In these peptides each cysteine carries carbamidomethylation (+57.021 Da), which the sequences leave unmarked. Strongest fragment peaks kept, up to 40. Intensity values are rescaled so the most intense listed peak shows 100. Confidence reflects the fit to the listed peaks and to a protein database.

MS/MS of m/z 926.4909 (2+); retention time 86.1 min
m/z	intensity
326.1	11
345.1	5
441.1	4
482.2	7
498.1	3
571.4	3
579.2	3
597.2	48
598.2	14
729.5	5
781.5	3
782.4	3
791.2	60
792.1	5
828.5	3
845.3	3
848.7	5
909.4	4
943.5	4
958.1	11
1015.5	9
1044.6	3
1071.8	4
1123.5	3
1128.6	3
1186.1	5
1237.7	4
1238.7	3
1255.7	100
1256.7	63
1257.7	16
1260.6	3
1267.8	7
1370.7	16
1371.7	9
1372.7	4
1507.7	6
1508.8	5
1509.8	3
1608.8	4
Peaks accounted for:
m/z 345.1: y3
m/z 482.2: b5
m/z 571.4: y5
m/z 579.2: b6-H2O
m/z 597.2: b6
m/z 598.2: b6 iso1
m/z 729.5: y7
m/z 791.2: y15++
m/z 828.5: y8
m/z 848.7: y16++
m/z 909.4: b9
m/z 943.5: y9
m/z 1044.6: y10
m/z 1123.5: b11
m/z 1237.7: y12-H2O
m/z 1255.7: y12
m/z 1256.7: y12 iso1
m/z 1370.7: y13
m/z 1371.7: y13 iso1
m/z 1507.7: b15
m/z 1508.8: b15 iso1
m/z 1608.8: b16
Assignment: VGDPLDPNTDVSALITPK
Est. probability: 99%
Calculated monoisotopic mass: 1850.9626 Da | Explained intensity: 79% | Bonds covered: 11 of 17 | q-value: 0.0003 | Organism: Thermaerobacillus caldiproteolyticus | Neutral mass: 1850.967 Da

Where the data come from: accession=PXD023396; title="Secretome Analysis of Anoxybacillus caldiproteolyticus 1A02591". The sample analysed here came from Thermaerobacillus caldiproteolyticus. Secreted proteases of a thermophilic deep-sea hydrothermal vent bacterium were surveyed to understand its role in organic nitrogen degradation. The strain was grown in casein medium and the culture supernatant proteome was analysed in a single run. Protease: trypsin. Peptides were fragmented with CID and the spectra were recorded on LTQ Orbitrap Elite. The fragment scans are low resolution (about ±0.5 m/z).